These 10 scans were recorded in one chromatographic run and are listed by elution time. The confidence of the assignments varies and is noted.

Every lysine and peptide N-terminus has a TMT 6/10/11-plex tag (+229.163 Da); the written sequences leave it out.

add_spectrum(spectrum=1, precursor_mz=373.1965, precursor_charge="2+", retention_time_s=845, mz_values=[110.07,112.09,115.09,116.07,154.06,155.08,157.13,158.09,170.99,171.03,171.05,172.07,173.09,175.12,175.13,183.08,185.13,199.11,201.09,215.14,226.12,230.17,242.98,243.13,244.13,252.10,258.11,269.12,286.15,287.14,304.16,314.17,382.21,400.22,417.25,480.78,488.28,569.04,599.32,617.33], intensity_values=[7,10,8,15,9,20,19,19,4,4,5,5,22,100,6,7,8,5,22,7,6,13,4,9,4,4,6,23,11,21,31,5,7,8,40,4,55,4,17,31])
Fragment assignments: nothing assigned
Sequences that fit: no confident match
Observed mass: 744.378 Da

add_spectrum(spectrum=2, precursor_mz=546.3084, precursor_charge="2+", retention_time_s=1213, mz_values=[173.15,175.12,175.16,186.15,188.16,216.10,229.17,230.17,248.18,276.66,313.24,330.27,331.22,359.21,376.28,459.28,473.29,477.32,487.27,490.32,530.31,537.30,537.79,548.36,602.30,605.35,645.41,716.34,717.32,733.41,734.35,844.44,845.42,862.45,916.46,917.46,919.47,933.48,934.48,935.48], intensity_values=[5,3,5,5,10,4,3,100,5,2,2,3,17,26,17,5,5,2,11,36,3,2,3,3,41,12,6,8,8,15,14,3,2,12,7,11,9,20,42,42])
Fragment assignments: nothing assigned
Sequences that fit: not identified
Observed mass: 1090.602 Da

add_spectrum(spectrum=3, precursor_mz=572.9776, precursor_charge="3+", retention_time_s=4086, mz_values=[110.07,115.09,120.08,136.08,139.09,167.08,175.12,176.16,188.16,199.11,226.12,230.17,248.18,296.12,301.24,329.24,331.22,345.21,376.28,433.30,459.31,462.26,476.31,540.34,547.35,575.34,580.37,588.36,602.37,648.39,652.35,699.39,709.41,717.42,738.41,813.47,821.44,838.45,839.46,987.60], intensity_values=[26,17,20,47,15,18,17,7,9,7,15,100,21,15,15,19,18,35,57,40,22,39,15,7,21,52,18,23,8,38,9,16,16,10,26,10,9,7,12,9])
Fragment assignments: nothing assigned
Sequences that fit: not identified
Observed mass: 1715.911 Da

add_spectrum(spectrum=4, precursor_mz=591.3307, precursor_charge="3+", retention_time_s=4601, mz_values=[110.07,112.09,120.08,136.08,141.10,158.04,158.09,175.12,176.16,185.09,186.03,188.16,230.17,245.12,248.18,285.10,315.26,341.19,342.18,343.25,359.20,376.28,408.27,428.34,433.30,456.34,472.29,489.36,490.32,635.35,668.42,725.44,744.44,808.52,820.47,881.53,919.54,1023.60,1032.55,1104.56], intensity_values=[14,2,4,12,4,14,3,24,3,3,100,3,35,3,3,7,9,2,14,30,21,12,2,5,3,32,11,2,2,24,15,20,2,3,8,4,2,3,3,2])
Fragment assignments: nothing assigned
Sequences that fit: no peptide assigned
Observed mass: 1770.970 Da

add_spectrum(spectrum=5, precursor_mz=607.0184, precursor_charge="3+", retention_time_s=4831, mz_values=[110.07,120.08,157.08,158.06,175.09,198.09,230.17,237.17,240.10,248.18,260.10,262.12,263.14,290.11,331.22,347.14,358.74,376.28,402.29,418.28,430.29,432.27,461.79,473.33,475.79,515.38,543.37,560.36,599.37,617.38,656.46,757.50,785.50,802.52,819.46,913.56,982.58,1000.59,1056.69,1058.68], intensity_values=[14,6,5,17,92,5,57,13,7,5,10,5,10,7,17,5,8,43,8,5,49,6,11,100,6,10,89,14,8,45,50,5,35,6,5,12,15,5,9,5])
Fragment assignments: nothing assigned
Sequences that fit: unassigned
Observed mass: 1818.033 Da

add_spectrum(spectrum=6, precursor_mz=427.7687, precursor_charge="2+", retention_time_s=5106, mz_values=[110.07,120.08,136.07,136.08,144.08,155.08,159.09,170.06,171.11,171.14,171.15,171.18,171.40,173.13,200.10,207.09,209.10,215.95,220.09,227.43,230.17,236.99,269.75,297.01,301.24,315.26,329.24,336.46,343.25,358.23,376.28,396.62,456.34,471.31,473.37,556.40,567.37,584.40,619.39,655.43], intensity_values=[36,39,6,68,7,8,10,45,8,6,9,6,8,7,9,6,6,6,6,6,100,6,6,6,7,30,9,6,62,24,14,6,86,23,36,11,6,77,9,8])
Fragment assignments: nothing assigned
Sequences that fit: not identified
Observed mass: 853.523 Da

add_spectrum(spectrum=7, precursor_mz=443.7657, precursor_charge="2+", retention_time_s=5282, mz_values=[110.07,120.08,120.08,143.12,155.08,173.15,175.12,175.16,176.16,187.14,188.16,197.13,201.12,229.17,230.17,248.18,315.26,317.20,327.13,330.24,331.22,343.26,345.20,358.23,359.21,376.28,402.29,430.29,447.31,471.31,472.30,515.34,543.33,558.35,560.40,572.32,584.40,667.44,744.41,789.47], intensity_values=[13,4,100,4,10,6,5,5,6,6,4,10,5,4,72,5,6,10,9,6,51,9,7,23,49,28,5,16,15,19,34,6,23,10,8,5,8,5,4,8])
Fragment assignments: nothing assigned
Sequences that fit: not identified
Observed mass: 885.517 Da

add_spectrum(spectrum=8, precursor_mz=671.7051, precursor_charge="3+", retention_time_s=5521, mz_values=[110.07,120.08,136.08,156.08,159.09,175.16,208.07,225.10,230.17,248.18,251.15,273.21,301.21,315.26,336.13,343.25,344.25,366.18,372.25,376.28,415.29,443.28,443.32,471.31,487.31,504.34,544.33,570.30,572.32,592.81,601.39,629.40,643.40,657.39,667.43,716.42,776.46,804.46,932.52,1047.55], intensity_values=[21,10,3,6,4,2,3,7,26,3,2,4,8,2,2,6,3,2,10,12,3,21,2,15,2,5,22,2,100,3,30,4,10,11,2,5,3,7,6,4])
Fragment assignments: nothing assigned
Sequences that fit: no confident match
Observed mass: 2012.093 Da

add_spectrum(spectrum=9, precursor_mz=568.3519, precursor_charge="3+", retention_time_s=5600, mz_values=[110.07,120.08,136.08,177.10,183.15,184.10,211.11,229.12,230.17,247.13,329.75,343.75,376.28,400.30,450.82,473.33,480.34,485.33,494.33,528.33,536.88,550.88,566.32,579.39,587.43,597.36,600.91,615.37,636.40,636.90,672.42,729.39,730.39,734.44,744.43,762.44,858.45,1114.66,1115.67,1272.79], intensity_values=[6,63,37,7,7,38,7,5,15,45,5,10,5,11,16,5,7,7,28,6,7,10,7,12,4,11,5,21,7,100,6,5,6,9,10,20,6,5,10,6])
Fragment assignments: nothing assigned
Sequences that fit: unknown
Observed mass: 1702.034 Da

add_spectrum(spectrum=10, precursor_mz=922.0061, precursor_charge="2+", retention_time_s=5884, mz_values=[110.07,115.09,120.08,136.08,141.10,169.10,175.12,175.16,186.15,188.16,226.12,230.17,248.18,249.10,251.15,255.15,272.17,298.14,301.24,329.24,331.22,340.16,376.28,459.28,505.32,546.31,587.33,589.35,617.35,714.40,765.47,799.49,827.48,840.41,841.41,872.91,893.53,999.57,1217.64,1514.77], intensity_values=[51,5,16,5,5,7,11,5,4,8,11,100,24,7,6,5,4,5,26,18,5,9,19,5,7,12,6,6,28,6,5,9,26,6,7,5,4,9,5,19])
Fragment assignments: 175.12: y1 +R | 272.17: y2 +P | 587.33: y5 +PAF | 999.57: y9 | 1217.64: y11 +SM | 1514.77: y14 +PAE | 329.24: b1 +V | 255.15: y2-NH3 | 301.24: a1 | 298.14: internal PAE | 120.08: imm F | 230.17: cleaved tag
Sequences that fit:
* VPAESMPTLTPAFPR, 85%
* none of these, 15%
Chemical formula: C81[13C]4H136N19[15N]O23S; Monoisotopic mass: 1841.9912 Da; From protein: Lysine-specific demethylase 3B (KDM3B, Q7LBC6); Observed mass: 1841.998 Da

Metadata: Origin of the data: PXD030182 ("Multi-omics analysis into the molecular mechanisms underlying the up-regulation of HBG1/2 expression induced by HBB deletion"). Sample species: Homo sapiens. The sample: strain: HUDEP2; material: cells; mixed conditions: wild type and HBB knockout. The proteins underwent trypsin digestion. MS instrument: LTQ Orbitrap | fragmentation: HCD.